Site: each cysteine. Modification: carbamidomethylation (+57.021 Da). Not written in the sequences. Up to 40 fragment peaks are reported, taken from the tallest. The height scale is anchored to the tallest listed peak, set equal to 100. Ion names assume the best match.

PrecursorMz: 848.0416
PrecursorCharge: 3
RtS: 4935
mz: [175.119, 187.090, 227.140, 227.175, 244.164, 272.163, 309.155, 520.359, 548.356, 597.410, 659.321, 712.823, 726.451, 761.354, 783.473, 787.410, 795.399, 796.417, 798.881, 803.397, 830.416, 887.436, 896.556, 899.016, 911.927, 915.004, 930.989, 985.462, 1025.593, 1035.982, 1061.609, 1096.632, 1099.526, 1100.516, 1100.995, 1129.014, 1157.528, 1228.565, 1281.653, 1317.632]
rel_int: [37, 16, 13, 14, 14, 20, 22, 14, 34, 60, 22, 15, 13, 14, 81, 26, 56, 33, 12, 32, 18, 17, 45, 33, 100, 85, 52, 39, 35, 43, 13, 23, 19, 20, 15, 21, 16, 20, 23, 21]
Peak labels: [(175.119, "y1 +R"), (887.436, "y6"), (1099.526, "y8 +PD"), (1228.565, "y9 +E"), (798.881, "y12^2+ +RPD"), (911.927, "y14^2+ +PE"), (985.462, "y15^2+ +F"), (1035.982, "y16^2+ +T"), (1100.516, "y17^2+ +E"), (1129.014, "y18^2+ +G"), (1157.528, "y19^2+ +G")]
Peptide: GGGGGGETFPERPDEPDCIYYLR 90%
Modifications: only the fixed ones
Molecular formula: C110H160N30O38S
Matched intensity: 29%
Bonds covered: 11 of 22
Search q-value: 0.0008

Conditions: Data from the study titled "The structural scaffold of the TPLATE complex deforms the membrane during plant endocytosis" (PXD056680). Derived from Arabidopsis thaliana. Protein digestion was performed with trypsin.